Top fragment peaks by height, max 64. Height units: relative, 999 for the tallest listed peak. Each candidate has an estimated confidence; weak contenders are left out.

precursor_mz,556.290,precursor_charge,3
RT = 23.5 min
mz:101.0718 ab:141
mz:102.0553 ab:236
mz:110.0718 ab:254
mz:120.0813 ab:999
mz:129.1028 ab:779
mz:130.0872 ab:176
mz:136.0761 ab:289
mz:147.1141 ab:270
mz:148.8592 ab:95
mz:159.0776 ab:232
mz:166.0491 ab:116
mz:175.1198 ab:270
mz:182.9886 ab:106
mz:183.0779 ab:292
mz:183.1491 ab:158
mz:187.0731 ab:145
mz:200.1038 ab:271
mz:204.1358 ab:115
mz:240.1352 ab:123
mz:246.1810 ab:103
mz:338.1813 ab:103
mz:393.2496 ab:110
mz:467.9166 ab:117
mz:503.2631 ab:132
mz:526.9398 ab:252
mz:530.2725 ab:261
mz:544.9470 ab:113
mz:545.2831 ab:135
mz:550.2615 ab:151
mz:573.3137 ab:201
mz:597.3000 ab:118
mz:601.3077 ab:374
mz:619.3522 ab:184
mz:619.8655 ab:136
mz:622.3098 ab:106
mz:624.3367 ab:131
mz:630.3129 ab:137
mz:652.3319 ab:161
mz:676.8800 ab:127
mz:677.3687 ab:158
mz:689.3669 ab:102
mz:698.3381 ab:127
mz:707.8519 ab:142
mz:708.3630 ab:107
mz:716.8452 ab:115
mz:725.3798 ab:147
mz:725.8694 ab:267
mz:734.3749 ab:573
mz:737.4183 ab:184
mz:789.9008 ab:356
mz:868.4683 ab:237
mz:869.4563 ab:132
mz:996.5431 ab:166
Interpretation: AQDDLQKMTDKFVK
Match probability: 99%
Modifications: none | Monoisotopic mass: 1665.8396 Da | Protein: Ribosome-recycling factor (frr, A0A8S0WHA8) | Residues: 156-169 | Organism: Acididesulfobacillus acetoxydans | Measured neutral mass: 1665.848 Da
Ion assignments:
147.1141: y1
246.1810: y2
393.2496: y3
737.4183: y6
868.4683: y7
996.5431: y8
619.3522: y10^2
734.3749: y12^2
200.1038: b2
129.1028: y1-H2O
130.0872: y1-NH3
725.3798: y12-H2O^2
725.8694: y12-NH3^2
789.9008: y13-NH3^2
183.0779: b2-NH3
101.0718: immonium Q
120.0813: immonium F

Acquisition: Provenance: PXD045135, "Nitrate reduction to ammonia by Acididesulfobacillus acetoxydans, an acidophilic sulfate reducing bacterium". This one is from Acididesulfobacillus acetoxydans. Experimental condition: strain: DSM 29876; material: cells; medium: anoxic basal medium with glycerol and yeast extract; time: mid-exponential phase; treatment: sulfate as electron acceptor (20 mM sulfate). Cleavage enzyme: trypsin. Tandem mass spectra were obtained on Orbitrap Exploris 480 by means of HCD fragmentation.